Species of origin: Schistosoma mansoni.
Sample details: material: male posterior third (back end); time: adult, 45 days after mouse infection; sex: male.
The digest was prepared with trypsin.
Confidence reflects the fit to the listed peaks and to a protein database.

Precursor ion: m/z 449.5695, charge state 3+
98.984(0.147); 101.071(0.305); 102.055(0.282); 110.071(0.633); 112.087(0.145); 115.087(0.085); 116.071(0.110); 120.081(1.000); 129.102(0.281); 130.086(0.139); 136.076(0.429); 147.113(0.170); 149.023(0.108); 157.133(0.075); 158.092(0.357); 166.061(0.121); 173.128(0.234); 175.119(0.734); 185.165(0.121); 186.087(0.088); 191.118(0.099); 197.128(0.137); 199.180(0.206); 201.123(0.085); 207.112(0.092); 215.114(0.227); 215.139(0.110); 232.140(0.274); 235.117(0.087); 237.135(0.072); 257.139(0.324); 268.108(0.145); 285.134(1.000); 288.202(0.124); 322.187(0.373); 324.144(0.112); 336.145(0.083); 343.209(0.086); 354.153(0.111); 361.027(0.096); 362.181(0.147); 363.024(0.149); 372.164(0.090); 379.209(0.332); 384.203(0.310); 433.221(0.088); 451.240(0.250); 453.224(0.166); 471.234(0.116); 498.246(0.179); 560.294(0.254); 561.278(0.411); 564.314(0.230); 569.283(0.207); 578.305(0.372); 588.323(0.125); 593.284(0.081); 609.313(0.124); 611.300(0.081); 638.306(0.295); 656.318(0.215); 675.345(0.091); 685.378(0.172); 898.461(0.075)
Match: FHVNASLQAFGR
Conf.: firm, 99%
Also possible: none found
Elemental formula: C61H91N19O16
Mass error: -1.8 ppm
Backbone bonds with an ion: 9 of 11
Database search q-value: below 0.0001
Protein match: Rab GDP dissociation inhibitor (G4VC25)
Residues: 56-67
Measured neutral mass: 1345.687 Da
Stretches of unproven order: F1-H2, Q8-A9
Matched peaks:
98.984(0.147) (n/a); 101.071(0.305) (imm(Q)); 102.055(0.282) (n/a); 110.071(0.633) (imm(H)); 112.087(0.145) (imm(R-NH3)); 115.087(0.085) (n/a); 116.071(0.110) (n/a); 120.081(1.000) (imm(F)); 129.102(0.281) (n/a); 130.086(0.139) (n/a); 136.076(0.429) (n/a); 147.113(0.170) (n/a); 149.023(0.108) (n/a); 157.133(0.075) (n/a); 158.092(0.357) (y1-NH3); 166.061(0.121) (n/a); 173.128(0.234) (int(SL-CO)); 175.119(0.734) (y1); 185.165(0.121) (n/a); 186.087(0.088) (int(NA)); 191.118(0.099) (n/a); 197.128(0.137) (n/a); 199.180(0.206) (n/a); 201.123(0.085) (int(SL)); 207.112(0.092) (n/a); 215.114(0.227) (y2-NH3); 215.139(0.110) (n/a); 232.140(0.274) (y2); 235.117(0.087) (n/a); 237.135(0.072) (int(HV)); 257.139(0.324) (a2); 268.108(0.145) (n/a); 285.134(1.000) (b2); 288.202(0.124) (n/a); 322.187(0.373) (n/a); 324.144(0.112) (n/a); 336.145(0.083) (n/a); 343.209(0.086) (n/a); 354.153(0.111) (n/a); 361.027(0.096) (n/a); 362.181(0.147) (y3-NH3); 363.024(0.149) (n/a); 372.164(0.090) (n/a); 379.209(0.332) (y3); 384.203(0.310) (b3); 433.221(0.088) (y4-NH3); 451.240(0.250) (n/a); 453.224(0.166) (n/a); 471.234(0.116) (n/a); 498.246(0.179) (b4); 560.294(0.254) (n/a); 561.278(0.411) (y5-NH3); 564.314(0.230) (n/a); 569.283(0.207) (b5); 578.305(0.372) (y5); 588.323(0.125) (n/a); 593.284(0.081) (n/a); 609.313(0.124) (n/a); 611.300(0.081) (n/a); 638.306(0.295) (b6-H2O); 656.318(0.215) (b6); 675.345(0.091) (n/a); 685.378(0.172) (n/a); 898.461(0.075) (n/a)